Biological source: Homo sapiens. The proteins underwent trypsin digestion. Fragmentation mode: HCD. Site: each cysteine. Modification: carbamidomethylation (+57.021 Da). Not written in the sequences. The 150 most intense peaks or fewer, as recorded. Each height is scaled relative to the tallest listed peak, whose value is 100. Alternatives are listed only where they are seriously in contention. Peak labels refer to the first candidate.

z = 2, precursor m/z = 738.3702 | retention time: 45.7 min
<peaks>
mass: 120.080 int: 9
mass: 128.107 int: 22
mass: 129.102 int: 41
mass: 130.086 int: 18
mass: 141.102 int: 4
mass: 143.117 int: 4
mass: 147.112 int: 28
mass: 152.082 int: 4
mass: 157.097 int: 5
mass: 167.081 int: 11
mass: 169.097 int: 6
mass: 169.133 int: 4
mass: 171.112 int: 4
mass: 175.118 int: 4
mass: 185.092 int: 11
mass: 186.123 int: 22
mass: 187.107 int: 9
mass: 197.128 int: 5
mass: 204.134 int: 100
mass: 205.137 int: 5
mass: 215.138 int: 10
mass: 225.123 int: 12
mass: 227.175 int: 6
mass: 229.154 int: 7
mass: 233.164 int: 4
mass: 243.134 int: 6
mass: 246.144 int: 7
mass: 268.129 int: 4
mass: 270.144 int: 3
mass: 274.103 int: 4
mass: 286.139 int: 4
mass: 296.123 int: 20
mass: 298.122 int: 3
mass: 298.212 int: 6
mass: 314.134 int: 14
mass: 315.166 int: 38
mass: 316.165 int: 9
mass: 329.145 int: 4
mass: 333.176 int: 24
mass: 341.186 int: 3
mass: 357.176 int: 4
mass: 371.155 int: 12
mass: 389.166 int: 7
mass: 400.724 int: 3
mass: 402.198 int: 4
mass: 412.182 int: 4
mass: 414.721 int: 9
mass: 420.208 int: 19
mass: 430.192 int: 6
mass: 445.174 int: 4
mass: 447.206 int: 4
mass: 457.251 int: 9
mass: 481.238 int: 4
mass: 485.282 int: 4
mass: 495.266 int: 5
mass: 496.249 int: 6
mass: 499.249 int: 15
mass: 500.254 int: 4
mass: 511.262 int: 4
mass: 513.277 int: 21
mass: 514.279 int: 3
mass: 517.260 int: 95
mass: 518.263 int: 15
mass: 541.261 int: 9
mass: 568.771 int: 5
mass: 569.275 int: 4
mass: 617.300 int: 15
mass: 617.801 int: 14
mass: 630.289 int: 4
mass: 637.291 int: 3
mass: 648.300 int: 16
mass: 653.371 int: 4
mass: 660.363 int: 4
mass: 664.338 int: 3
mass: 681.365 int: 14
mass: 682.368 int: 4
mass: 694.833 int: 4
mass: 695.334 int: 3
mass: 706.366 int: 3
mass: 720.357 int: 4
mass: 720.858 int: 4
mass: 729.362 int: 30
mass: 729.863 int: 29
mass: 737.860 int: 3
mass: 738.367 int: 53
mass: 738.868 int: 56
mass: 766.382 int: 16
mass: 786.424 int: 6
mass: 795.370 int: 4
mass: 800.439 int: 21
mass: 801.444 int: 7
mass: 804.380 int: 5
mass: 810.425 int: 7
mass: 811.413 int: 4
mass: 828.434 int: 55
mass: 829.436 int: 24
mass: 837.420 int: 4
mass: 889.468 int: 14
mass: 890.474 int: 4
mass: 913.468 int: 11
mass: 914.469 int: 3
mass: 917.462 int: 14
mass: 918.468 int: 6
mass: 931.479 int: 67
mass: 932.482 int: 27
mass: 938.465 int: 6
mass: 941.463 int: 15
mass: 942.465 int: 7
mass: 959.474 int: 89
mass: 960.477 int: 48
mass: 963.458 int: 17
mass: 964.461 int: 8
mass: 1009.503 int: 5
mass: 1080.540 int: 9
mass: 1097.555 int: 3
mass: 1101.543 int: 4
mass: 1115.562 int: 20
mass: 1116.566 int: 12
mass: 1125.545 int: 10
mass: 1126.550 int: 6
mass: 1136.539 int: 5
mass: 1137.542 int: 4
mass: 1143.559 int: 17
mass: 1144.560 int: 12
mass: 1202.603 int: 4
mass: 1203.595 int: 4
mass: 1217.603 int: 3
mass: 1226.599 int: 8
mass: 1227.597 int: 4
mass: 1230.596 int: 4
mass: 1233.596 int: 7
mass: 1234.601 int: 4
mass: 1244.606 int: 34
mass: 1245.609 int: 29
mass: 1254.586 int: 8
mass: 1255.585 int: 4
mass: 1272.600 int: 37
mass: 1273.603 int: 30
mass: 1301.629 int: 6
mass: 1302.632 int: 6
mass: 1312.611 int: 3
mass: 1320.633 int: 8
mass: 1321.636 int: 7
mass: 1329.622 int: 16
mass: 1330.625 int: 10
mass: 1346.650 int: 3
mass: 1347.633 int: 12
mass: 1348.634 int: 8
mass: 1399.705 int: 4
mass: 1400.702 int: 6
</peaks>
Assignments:
147.112 → y1 +K
204.134 → y2 +G
333.176 → y3 +E
420.208 → y4 +S
517.260 → y5 +P
648.300 → y6 +M
795.370 → y7 +F
963.458 → y9 +PA
1233.596 → y11 +NR
617.300 → y11 2+
1320.633 → y12 +S
243.134 → b2 +(+42.01)-IS
357.176 → b3 +N
513.277 → b4 +R
681.365 → b6 +PA
341.186 → b6 2+
828.434 → b7 +F
414.721 → b7 2+
959.474 → b8 +M
1143.559 → b10 +PS
1272.600 → b11 +E
1329.622 → b12 +G
129.102 → y1-H2O
130.086 → y1-NH3
186.123 → y2-H2O
187.107 → y2-NH3
315.166 → y3-H2O
402.198 → y4-H2O
499.249 → y5-H2O
630.289 → y6-H2O
1101.543 → y10-H2O
225.123 → b2-H2O
495.266 → b4-H2O
496.249 → b4-NH3
664.338 → b6-NH3
810.425 → b7-H2O
811.413 → b7-NH3
941.463 → b8-H2O
1125.545 → b10-H2O
1254.586 → b11-H2O
128.107 → a1
215.138 → a2
485.282 → a4
653.371 → a6
800.439 → a7
931.479 → a8
1115.562 → a10
1244.606 → a11
1301.629 → a12
729.362 → precursor-H2O 2+
738.367 → precursor 2+
141.102 → int PA-CO
157.097 → int PS-CO
167.081 → int PS-H2O
169.097 → int PA
185.092 → int PS
274.103 → int SEG
296.123 → int PSE-H2O
314.134 → int PSE
316.165 → int PAF
371.155 → int PSEG
445.174 → int MPSE
447.206 → int PAFM
120.080 → immonium F
205.137 → y2 13C
500.254 → y5-H2O 13C
514.279 → b4 13C
518.263 → y5 13C
617.801 → y11 2+ 13C
682.368 → b6 13C
729.863 → precursor-H2O 2+ 13C
738.868 → precursor 2+ 13C
801.444 → a7 13C
829.436 → b7 13C
932.482 → a8 13C
942.465 → b8-H2O 13C
960.477 → b8 13C
964.461 → y9 13C
1116.566 → a10 13C
1126.550 → b10-H2O 13C
1144.560 → b10 13C
1234.601 → y11 13C
1245.609 → a11 13C
1255.585 → b11-H2O 13C
1273.603 → b11 13C
1302.632 → a12 13C
1321.636 → y12 13C
1330.625 → b12 13C
Assignment: (+42.01)-ISNRPAFMPSEGK
P(correct): 50%
Could also be: (+42.01)-LSNRPAFMPSEGK (50%)
Neutral mass: 1474.726 Da